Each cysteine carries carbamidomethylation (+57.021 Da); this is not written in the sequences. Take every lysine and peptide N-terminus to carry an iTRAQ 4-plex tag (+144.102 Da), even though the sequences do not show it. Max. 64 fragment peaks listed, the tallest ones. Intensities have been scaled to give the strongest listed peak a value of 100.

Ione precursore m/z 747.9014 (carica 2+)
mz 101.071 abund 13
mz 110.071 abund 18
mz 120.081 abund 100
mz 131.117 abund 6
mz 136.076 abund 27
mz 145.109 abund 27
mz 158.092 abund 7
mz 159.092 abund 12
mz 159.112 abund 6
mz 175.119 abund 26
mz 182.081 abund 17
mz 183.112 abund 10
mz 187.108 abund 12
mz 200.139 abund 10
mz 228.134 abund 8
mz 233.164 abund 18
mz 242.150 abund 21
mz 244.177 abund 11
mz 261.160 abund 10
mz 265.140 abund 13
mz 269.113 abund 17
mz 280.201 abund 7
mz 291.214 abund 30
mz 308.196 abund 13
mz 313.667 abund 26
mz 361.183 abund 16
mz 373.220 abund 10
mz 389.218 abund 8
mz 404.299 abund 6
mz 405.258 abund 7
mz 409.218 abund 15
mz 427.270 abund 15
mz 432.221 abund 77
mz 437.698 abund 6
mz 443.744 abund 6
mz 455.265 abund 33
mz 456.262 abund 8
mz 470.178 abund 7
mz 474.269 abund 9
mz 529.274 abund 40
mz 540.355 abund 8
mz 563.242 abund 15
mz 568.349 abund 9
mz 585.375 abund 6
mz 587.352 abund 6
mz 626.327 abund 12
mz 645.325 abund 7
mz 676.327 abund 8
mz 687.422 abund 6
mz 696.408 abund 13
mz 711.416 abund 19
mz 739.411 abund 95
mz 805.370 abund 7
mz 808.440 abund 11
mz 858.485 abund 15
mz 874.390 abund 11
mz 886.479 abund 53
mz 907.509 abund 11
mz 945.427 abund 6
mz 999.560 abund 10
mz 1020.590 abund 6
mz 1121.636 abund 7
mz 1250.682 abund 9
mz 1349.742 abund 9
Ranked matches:
  SEAPPIFLQVSY (very strong)
Modifications: only the fixed ones
Calculated monoisotopic mass: 1493.7888 Da
Mass error: -0.4 ppm
Explained intensity: 64%
Protein match: Probable threonine protease PRSS50 (Prss50, Q8BLH5)
Protein positions: 391-402
Peptide ends: one end was not made by the enzyme
Order not shown by the fragments: S1-E2, Q9-V10
Ions assigned: 101.071 -> imm(Q) | 120.081 -> imm(F) | 136.076 -> imm(Y) | 145.109 -> intact tag | 159.112 -> int. VS-CO | 182.081 -> y1 | 187.108 -> int. VS | 200.139 -> int. QV-CO | 228.134 -> int. QV | 233.164 -> int. IF-CO | 242.150 -> int. LQ | 261.160 -> int. IF | 269.113 -> y2 | 308.196 -> int. PPI | 361.183 -> b2 | 389.218 -> int. FLQ | 432.221 -> b3 | 455.265 -> int. PPIF | 529.274 -> b4 | 568.349 -> int. PPIFL | 626.327 -> b5 | 696.408 -> int. PPIFLQ | 711.416 -> a6 | 739.411 -> b6 | 858.485 -> a7 | 886.479 -> b7 | 999.560 -> b8

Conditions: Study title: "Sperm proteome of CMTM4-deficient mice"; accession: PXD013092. The sample was sourced from Mus musculus. Conditions of this sample: material: sperm; itraq mix: Cmtm4 knockout and wild type. The peptides result from digestion with trypsin. Spectra were acquired on Q Exactive.